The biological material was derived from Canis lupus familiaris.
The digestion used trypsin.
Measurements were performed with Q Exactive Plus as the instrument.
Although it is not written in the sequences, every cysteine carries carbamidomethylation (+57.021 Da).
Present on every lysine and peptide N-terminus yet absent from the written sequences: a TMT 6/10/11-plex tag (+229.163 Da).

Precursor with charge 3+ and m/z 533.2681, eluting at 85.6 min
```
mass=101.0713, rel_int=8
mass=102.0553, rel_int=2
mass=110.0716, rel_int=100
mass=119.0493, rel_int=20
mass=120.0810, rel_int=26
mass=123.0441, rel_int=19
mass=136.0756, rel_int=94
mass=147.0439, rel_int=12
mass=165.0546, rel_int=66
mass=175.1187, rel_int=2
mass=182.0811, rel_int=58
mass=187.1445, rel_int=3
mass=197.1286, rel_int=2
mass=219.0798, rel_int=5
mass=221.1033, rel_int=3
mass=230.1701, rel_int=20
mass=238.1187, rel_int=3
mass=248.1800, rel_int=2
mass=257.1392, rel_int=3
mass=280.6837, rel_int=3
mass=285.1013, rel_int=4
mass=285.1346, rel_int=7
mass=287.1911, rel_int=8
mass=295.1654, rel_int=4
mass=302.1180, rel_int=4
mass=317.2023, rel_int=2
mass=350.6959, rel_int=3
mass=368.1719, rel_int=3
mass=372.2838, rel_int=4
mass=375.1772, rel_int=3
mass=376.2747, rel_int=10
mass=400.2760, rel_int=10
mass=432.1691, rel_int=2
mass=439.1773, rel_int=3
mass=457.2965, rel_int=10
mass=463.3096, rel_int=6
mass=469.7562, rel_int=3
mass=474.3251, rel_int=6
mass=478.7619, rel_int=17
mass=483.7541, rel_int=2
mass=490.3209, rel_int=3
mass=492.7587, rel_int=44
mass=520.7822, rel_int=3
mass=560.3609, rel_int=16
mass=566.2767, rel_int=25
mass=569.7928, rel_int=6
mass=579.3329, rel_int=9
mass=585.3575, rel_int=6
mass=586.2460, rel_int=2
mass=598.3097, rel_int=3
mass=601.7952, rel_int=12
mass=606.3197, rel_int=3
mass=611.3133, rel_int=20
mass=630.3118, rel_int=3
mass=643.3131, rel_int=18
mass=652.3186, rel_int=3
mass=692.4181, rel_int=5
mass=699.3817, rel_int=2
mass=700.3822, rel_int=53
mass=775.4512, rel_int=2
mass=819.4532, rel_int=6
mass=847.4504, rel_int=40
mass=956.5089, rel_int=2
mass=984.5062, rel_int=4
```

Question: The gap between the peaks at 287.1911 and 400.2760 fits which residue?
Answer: For a gap of 113.0849, the match is leucine or isoleucine (L/I), with residue mass 113.0841.

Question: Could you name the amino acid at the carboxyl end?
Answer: Tyrosine, written Y.

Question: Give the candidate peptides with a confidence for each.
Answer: GLGQDFHM[Oxidation]ATLY, 99%

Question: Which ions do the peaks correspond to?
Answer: 101.07: Imm-Q, 110.07: Imm-H, 120.08: Imm-F, 136.08: Imm-Y, 182.08: y1, 219.08: int. M[Oxidation]A, 230.17: intact tag, 257.14: int. FH-CO, 285.10: int. HM[Oxidation], 285.13: int. FH, 287.19: b1, 295.17: y2, 372.28: a2, 400.28: b2, 432.17: int. FHM[Oxidation], 457.30: b3, 483.75: b7-H2O²⁺, 492.76: b7²⁺, 566.28: b8²⁺, 585.36: b4, 601.80: b9²⁺, 643.31: b10-H2O²⁺, 652.32: b10²⁺, 700.38: b5, 819.45: a6, 847.45: b6, 956.51: a7, 984.51: b7

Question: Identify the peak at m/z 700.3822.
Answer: The ion at m/z 700.3822 is b5, corresponding to the first 5 residues (GLGQD), charge 1+.

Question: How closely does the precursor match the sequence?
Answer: +1.0 ppm, based on a calculated m/z of 533.2676.

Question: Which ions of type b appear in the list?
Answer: b1, b2, b3, b4, b5, b6, b7, b8, b9 and b10.